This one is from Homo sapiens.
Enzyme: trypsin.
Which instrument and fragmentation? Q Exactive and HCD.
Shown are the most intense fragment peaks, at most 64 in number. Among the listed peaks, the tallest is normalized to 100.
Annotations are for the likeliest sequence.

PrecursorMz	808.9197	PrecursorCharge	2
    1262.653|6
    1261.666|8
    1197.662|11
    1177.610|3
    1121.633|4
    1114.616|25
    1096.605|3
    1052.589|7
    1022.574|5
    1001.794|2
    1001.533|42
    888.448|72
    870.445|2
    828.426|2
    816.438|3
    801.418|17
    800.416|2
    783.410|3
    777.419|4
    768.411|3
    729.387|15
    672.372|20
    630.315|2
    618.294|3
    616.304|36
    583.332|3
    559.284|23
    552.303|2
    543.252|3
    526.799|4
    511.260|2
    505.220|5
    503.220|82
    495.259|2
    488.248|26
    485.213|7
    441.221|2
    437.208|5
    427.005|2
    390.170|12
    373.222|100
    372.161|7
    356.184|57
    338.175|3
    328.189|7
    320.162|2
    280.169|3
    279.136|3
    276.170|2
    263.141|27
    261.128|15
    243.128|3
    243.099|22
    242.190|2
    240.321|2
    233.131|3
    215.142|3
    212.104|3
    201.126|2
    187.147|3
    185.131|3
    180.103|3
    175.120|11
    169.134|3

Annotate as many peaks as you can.
ion	m/z
y1+	175.120
int(IA)	185.131
int(LS)	201.126
int(LM(ox)-CO)	233.131
b2+	243.099
int(LM(ox))	261.128
y2+	276.170
a3+	328.189
b3-H2O+	338.175
b3+	356.184
int(ELM(ox)-H2O)	372.161
y3+	373.222
int(ELM(ox))	390.170
b4-H2O+	485.213
y4+	488.248
b4+	503.220
b5-CH4SO+	552.303
y5+	559.284
b5+	616.304
y6+	672.372
b6+	729.387
y7-H2O+	783.410
y7+	801.418
y8+	888.448
y9+	1001.533
y10-H2O+	1096.605
y10+	1114.616
y11-CH4SO+	1197.662

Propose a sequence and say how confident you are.
(ac)-AELM(ox)LLSEIADPTR (99%)

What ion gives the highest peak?
For m/z 373.222, the assignment is y3+: the last 3 residues (PTR), charge 1+.

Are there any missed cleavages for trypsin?
None present.

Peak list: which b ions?
b2, b3, b4, b5 and b6.

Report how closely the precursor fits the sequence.
m/z (calc) = 808.9136; error = +7.5 ppm.